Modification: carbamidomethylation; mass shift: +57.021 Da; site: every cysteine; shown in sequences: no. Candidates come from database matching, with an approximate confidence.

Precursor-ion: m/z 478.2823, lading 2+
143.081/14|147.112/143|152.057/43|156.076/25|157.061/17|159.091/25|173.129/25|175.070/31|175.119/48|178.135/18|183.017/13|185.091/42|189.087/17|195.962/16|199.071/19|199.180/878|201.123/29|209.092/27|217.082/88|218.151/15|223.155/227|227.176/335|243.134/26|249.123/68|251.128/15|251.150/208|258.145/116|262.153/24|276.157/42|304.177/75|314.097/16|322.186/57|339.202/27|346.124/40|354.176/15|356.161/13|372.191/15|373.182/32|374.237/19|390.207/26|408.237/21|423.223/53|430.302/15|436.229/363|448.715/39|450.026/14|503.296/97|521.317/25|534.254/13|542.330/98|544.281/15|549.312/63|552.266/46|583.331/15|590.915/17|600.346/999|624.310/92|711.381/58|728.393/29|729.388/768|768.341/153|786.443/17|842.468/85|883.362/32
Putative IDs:
  IIEPLQSR (50%)
  IIEPIQSR (50%)
Fragment ions under the best match:
y1: 175.119
a2: 199.180
b2: 227.176
int(IE): 243.134
y2: 262.153
int(PLQ): 339.202
y3-NH3: 373.182
y3: 390.207
y4: 503.296
y5-NH3: 583.331
y5: 600.346
y6-H2O: 711.381
y6: 729.388
y7: 842.468

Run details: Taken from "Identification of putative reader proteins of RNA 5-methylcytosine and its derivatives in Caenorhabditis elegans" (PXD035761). Species sampled: Caenorhabditis elegans. Conditions of this sample: material: whole worm lysate, RNA bait pulldown; time: gravid adult; medium: NGM plates with E. coli HB101. Protein cleavage by trypsin. Instrument: Q Exactive. These are deconvoluted peaks, so an ion of higher charge, the precursor included, can appear at its 1+ m/z.